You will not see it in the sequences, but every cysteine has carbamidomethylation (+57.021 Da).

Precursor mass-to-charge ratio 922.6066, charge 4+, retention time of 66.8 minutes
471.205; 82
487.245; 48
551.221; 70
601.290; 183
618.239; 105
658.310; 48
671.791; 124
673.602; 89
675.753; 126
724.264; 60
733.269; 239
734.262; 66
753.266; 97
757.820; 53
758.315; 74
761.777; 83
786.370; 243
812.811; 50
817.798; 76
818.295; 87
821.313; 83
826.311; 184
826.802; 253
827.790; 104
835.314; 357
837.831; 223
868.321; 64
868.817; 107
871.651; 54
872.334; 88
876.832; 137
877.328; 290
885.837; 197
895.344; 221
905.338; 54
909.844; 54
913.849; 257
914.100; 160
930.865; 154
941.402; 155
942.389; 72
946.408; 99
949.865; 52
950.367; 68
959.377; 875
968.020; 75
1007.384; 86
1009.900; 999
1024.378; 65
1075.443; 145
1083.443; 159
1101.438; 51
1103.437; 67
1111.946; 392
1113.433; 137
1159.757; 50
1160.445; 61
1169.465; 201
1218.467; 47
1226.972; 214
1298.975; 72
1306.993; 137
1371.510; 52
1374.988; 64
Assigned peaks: 941.402 is y9 | 471.205 is y9 2+ | 1101.438 is y10 +C | 551.221 is y10 2+ | 671.791 is y12 2+ +LQ | 757.820 is y14 2+ +GD | 837.831 is y15 2+ +C | 895.344 is y16 2+ +D | 930.865 is y17 2+ +A | 959.377 is y18 2+ +G | 1009.900 is y19 2+ +T | 673.602 is y19 3+ | 1083.443 is y20 2+ +F | 1111.946 is y21 2+ +G | 1169.465 is y22 2+ +D | 1226.972 is y23 2+ +D | 1306.993 is y24 2+ +C | 1371.510 is y25 2+ +E | 968.020 is y26 3+ +C | 487.245 is b4 | 601.290 is b5 +N | 658.310 is b6 +G | 786.370 is b7 +Q | 946.408 is b8 +C | 1075.443 is b9 +E | 618.239 is b10 2+ +C | 675.753 is b11 2+ +D | 733.269 is b12 2+ +D | 761.777 is b13 2+ +G | 835.314 is b14 2+ +F | 885.837 is b15 2+ +T | 949.865 is b17 2+ +GA | 1007.384 is b18 2+ +D | 950.367 is y18-H2O 2+ | 1103.437 is y21-NH3 2+ | 1160.445 is y22-H2O 2+ | 724.264 is b12-H2O 2+ | 753.266 is b13-NH3 2+ | 826.311 is b14-H2O 2+ | 826.802 is b14-NH3 2+ | 876.832 is b15-H2O 2+ | 877.328 is b15-NH3 2+ | 905.338 is b16-H2O 2+ | 758.315 is y14 2+ isotope
Peptide call: GRCLNGQCECDDGFTGADCGDLQCPNGCSGHGR - confident
Modified residues: only the fixed ones
Error: +2.8 ppm
Intensity explained: 81%
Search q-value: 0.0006
Protein's organism: Mus musculus
Observed mass: 3686.397 Da
Order taken from the database: G1-L4, G20-D21, L22-Q23, P25-R33

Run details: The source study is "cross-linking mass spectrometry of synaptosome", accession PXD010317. Source organism: Mus musculus. Digestion enzyme: trypsin. The fragmentation method was CID, and the measurements were made on LTQ Orbitrap Elite.